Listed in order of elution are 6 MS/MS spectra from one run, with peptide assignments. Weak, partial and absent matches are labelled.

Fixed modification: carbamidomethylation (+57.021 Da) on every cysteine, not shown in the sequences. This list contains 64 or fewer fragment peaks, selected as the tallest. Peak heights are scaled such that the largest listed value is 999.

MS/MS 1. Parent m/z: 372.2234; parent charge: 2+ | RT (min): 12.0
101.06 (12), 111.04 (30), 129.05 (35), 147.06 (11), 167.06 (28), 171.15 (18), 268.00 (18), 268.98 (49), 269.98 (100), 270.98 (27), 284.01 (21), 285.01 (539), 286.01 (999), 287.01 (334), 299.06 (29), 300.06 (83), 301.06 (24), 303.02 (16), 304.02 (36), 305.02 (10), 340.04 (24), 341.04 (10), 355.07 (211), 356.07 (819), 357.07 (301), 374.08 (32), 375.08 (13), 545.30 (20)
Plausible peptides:
1) VVVEAAR (low, 60%)
2) anything else (low, 40%)
Measured neutral mass: 742.432 Da
What each peak is:
- y(5), 545.30
- a(2), 171.15

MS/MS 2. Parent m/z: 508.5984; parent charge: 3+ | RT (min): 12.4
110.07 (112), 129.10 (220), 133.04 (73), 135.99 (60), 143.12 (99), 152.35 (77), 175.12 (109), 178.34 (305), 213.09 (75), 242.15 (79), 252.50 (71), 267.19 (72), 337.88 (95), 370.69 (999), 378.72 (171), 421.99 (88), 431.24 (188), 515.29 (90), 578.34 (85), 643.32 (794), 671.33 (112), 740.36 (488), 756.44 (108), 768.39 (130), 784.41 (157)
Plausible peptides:
1) KMKHMKPYTTMK (low, 60%)
2) anything else (low, 40%)
Measured neutral mass: 1522.773 Da
What each peak is:
- y(5), 643.32
- y(6), 740.36
- y(6)^2, 370.69
- y(1)-H2O, 129.10
- immonium H, 110.07

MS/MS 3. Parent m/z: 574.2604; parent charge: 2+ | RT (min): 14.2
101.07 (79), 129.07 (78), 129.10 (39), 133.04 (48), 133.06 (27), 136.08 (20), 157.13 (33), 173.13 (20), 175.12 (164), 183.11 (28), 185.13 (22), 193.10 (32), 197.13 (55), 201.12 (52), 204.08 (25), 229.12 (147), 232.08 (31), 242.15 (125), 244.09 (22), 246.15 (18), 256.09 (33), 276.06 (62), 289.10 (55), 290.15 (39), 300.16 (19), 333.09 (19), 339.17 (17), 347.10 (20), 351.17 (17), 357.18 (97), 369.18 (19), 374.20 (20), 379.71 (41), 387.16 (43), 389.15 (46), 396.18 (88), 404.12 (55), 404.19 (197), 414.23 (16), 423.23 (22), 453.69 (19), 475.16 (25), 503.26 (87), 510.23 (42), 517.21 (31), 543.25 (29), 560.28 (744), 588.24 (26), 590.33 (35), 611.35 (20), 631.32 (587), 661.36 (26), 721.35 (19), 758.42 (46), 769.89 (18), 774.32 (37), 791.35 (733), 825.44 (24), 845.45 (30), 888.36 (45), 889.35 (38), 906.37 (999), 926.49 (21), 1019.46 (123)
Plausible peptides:
1) GALDCAGVNDR (high, 99%)
Explained intensity: 88%; Protein match: Small ribosomal subunit protein uS12 (rpsL, Q9KUZ9); Measured neutral mass: 1146.506 Da
What each peak is:
- y(1), 175.12
- y(2), 290.15
- y(3), 404.19
- y(4), 503.26
- y(5), 560.28
- y(6), 631.32
- y(7), 791.35
- y(7)^2, 396.18
- y(8), 906.37
- y(8)^2, 453.69
- y(9), 1019.46
- y(9)^2, 510.23
- b(2), 129.07
- b(3), 242.15
- b(4), 357.18
- b(5), 517.21
- b(6), 588.24
- y(3)-NH3, 387.16
- y(5)-NH3, 543.25
- y(7)-NH3, 774.32
- y(8)-H2O, 888.36
- y(8)-NH3, 889.35
- b(4)-H2O, 339.17
- a(2), 101.07
- int. AL-CO, 157.13
- int. AL, 185.13
- int. LD-CO, 201.12
- int. CA-CO, 204.08
- int. LD, 229.12
- int. CA, 232.08
- int. DC, 276.06
- int. CAG, 289.10
- int. ALD, 300.16
- int. DCA, 347.10
- int. LDC, 389.15
- int. DCAG, 404.12
- immonium C(cam), 133.04

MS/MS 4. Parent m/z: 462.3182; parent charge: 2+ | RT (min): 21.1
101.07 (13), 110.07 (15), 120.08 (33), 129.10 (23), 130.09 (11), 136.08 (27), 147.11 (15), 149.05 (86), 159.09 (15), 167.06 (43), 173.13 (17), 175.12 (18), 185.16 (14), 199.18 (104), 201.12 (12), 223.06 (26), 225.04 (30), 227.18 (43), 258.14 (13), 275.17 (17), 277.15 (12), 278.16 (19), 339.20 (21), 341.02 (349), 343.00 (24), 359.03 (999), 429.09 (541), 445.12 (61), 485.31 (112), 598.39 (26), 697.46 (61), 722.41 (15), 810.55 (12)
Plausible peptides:
1) IIVLPLQK (fairly high, 90%)
Explained intensity: 16%; Protein match: Methyl-accepting chemotaxis protein (VC_1298, Q9KSF8); Measured neutral mass: 922.622 Da
What each peak is:
- y(1), 147.11
- y(2), 275.17
- y(4), 485.31
- y(5), 598.39
- y(6), 697.46
- y(7), 810.55
- b(2), 227.18
- y(1)-H2O, 129.10
- y(1)-NH3, 130.09
- y(2)-NH3, 258.14
- a(2), 199.18
- immonium Q, 101.07

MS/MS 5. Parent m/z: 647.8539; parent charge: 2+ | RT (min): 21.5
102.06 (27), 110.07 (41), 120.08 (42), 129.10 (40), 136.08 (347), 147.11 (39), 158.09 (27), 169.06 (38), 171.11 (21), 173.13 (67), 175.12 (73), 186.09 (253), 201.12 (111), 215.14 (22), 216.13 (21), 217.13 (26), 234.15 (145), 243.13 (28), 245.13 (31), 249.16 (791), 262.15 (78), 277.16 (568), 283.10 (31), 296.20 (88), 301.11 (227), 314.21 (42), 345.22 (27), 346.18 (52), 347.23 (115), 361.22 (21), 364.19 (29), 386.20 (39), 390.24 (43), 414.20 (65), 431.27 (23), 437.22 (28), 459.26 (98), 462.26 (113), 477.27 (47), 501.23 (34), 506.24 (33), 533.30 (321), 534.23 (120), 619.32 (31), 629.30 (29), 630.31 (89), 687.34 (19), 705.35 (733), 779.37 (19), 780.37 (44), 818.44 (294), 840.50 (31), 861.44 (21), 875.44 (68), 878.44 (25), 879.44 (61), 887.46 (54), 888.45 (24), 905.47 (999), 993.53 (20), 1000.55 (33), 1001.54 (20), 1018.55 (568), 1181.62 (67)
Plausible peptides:
1) LYISLGDATVSR (high, 99%)
Explained intensity: 74%; Protein match: Ribose-phosphate pyrophosphokinase (prs, Q9KQ22); Measured neutral mass: 1293.693 Da
What each peak is:
- y(1), 175.12
- y(2), 262.15
- y(3), 361.22
- y(5), 533.30
- y(7), 705.35
- y(8), 818.44
- y(9), 905.47
- y(10), 1018.55
- y(11), 1181.62
- b(2), 277.16
- b(3), 390.24
- b(4), 477.27
- y(1)-NH3, 158.09
- y(2)-NH3, 245.13
- y(7)-H2O, 687.34
- y(9)-H2O, 887.46
- y(9)-NH3, 888.45
- y(10)-H2O, 1000.55
- y(10)-NH3, 1001.54
- b(4)-H2O, 459.26
- a(2), 249.16
- int. LG, 171.11
- int. IS-CO, 173.13
- int. IS, 201.12
- int. ISL-H2O, 296.20
- int. ISL, 314.21
- int. YIS-H2O, 346.18
- int. YIS, 364.19
- immonium Y, 136.08

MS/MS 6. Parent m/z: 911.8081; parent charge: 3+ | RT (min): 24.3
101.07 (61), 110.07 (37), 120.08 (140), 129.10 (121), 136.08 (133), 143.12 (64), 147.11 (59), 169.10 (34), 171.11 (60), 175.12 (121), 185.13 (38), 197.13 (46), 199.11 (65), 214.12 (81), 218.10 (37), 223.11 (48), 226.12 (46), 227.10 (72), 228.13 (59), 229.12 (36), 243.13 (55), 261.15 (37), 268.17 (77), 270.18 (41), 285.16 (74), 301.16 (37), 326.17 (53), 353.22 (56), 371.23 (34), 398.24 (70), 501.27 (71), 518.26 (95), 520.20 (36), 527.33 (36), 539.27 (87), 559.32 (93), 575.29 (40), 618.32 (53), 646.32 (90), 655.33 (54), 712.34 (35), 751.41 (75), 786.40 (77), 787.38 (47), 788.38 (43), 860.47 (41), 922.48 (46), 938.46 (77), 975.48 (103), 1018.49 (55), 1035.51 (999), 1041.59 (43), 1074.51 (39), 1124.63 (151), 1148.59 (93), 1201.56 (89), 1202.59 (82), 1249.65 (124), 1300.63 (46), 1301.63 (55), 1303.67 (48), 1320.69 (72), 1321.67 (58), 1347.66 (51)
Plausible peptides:
1) AAAFEGVLTDPEVLATLPTYDEAIAR (high, 99%)
Explained intensity: 59%; Protein match: Large ribosomal subunit protein uL10 (rplJ, Q9KV32); Measured neutral mass: 2732.402 Da
What each peak is:
- y(1), 175.12
- y(5), 559.32
- y(8), 938.46
- y(9), 1035.51
- y(9)^2, 518.26
- y(10), 1148.59
- y(11), 1249.65
- y(12), 1320.69
- b(3), 214.12
- b(7), 646.32
- b(9), 860.47
- b(10), 975.48
- b(12), 1201.56
- b(13), 1300.63
- y(9)-NH3, 1018.49
- y(12)-NH3, 1303.67
- a(7), 618.32
- int. PT-CO, 171.11
- int. LA, 185.13
- int. PT, 199.11
- int. PE, 227.10
- int. EV, 229.12
- int. GVL, 270.18
- int. PEV, 326.17
- int. GVLT, 371.23
- immonium F, 120.08
- immonium Y, 136.08
- b(13)+i, 1301.63

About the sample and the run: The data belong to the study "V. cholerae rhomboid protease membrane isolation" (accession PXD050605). Organism: Vibrio cholerae O1 biovar El Tor str. N16961. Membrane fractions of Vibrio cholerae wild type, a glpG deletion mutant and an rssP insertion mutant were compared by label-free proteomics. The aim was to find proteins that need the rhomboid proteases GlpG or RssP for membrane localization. Cells lysed by French Press, membranes pelleted by ultracentrifugation, SDS-PAGE gel cut into 10 bands, in-gel trypsin digestion, nanoLC-MS/MS on Orbitrap Fusion Lumos, data-dependent acquisition. Protease: trypsin. Acquisition was done on Orbitrap Fusion Lumos.